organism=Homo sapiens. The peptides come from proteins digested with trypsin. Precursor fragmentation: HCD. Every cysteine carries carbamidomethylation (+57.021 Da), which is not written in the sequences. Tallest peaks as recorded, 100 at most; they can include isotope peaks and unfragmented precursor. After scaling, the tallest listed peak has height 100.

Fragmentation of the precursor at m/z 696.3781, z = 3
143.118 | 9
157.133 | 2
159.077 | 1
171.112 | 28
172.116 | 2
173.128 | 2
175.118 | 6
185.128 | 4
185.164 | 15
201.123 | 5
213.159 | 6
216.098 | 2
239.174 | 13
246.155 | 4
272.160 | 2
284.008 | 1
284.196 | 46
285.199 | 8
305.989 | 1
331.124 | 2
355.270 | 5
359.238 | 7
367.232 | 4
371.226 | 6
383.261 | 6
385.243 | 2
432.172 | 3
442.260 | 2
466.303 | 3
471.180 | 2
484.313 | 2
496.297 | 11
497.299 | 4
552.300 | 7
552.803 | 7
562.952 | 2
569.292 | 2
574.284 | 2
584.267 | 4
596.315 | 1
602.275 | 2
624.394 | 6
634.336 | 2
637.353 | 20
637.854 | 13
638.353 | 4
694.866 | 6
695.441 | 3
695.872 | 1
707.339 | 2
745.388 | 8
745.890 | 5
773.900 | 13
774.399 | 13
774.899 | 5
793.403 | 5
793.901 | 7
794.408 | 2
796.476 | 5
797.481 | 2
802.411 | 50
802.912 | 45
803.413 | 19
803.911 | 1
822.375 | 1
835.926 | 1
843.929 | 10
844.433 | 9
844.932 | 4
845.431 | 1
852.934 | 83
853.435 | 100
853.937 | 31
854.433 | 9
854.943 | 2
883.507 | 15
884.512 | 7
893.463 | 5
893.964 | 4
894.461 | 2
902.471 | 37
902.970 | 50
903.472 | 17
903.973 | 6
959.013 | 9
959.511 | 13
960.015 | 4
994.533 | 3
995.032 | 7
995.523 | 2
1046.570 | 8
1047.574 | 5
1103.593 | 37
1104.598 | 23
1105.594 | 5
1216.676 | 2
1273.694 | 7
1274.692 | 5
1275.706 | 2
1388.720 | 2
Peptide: VAIVTGGTDGIGYSTAKHLAR
Conf.: very strong, 99%
Modifications: none
Molecular formula: C91H151N27O29
Monoisotopic mass: 2086.1171 Da
From protein: Polyprenol dehydrogenase (DHRSX, Q8N5I4)
Protein positions: 45-65
Species: Homo sapiens
Labelled peaks: 853.435 b10-H2O; 852.934 y17++; 902.970 y18++ 13C; 802.411 y16++; 284.196 b3; 802.912 y16++ 13C; 1103.593 y10; 902.471 y18++; 171.112 b2; 1104.598 y10 13C; 637.353 y12++; 803.413 y16++ 13C2; 903.472 y18++ 13C2; 185.164 IV-CO internal; 883.507 y8; 773.900 y15++; 637.854 y12++ 13C; 959.511 y19++ 13C; 774.399 y15++ 13C; 496.297 y4; 843.929 y17-H2O++; 959.013 y19++; 844.433 y17-H2O++ 13C; 143.118 a2; 854.433 b10-H2O 13C; 745.388 y14++; 285.199 b3 13C; 1046.570 y9; 1273.694 y12; 552.300 y10++; 995.032 y20++ 13C; 793.901 y16-NH3++; 884.512 y8 13C; 552.803 y10++ 13C; 359.238 y3; 383.261 b4; 213.159 IV internal; 371.226 IVTG internal; 175.118 y1; 903.973 y18++ 13C3; 624.394 y5; 201.123 VT internal; 1105.594 y10 13C2; 793.403 y16-H2O++; 893.463 y18-H2O++; 355.270 a4; 796.476 y7; 745.890 y14++ 13C; 1047.574 y9 13C; 774.899 y15++ 13C2; 1274.692 y12 13C; 246.155 y2; 960.015 y19++ 13C2; 893.964 y18-H2O++ 13C; 185.128 AI internal; 497.299 y4 13C; 638.353 y12++ 13C2; 844.932 y17-H2O++ 13C2; 466.303 b5-H2O; 994.533 y20++; 385.243 AIVT internal; 1388.720 y13; 331.124 GGTD internal; 484.313 b5; 172.116 b2 13C; 216.098 TGG internal; 1216.676 y11; 797.481 y7 13C; 173.128 VT-CO internal; 1275.706 y12 13C2; 794.408 y16-NH3++ 13C; 442.260 y8++; 157.133 AI-CO internal; 894.461 y18-H2O++ 13C2; 803.911 y16++ 13C3; 845.431 y17-H2O++ 13C3; 159.077 TG internal